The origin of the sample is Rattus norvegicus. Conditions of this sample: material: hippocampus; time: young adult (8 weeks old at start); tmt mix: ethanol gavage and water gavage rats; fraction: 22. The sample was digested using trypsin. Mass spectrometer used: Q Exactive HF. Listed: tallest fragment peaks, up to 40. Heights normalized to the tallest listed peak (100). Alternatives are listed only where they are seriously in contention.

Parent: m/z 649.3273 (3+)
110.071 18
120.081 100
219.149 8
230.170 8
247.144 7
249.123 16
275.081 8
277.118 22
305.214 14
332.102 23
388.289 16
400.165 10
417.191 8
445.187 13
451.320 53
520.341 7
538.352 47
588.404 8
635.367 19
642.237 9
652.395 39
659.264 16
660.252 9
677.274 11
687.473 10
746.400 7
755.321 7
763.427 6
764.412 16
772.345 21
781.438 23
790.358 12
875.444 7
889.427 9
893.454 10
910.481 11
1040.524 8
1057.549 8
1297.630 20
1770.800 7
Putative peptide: C[Carbamidomethyl]NGLMTIVFEENSK[TMTpro]
Probability: 99%
Close rivals: none close
Modified residues: carbamidomethylation on C1 and a TMTpro tag on K14; Theoretical neutral mass: 1944.9610 Da; Precursor mass error: -0.5 ppm; Explained intensity: 81%; Bond coverage: 11 of 13; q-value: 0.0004; Measured neutral mass: 1944.960 Da; Residues whose order the peaks leave open: C1-N2, M5-T6
Annotated peaks:
110.071 18 ?
120.081 100 imm. F
219.149 8 int. VF-CO
230.170 8 ?
247.144 7 int. VF
249.123 16 int. FE-CO
275.081 8 b2
277.118 22 int. FE
305.214 14 intact tag
332.102 23 b3
388.289 16 ?
400.165 10 ?
417.191 8 a4
445.187 13 b4
451.320 53 y1
520.341 7 y2-H2O
538.352 47 y2
588.404 8 ?
635.367 19 y3-NH3
642.237 9 ?
652.395 39 y3
659.264 16 b6-H2O
660.252 9 b6-NH3
677.274 11 b6
687.473 10 ?
746.400 7 ?
755.321 7 ?
763.427 6 y4-H2O
764.412 16 y4-NH3
772.345 21 b7-H2O
781.438 23 y4
790.358 12 b7
875.444 7 ?
889.427 9 b8
893.454 10 y5-NH3
910.481 11 y5
1040.524 8 y6-NH3
1057.549 8 y6
1297.630 20 ?
1770.800 7 ?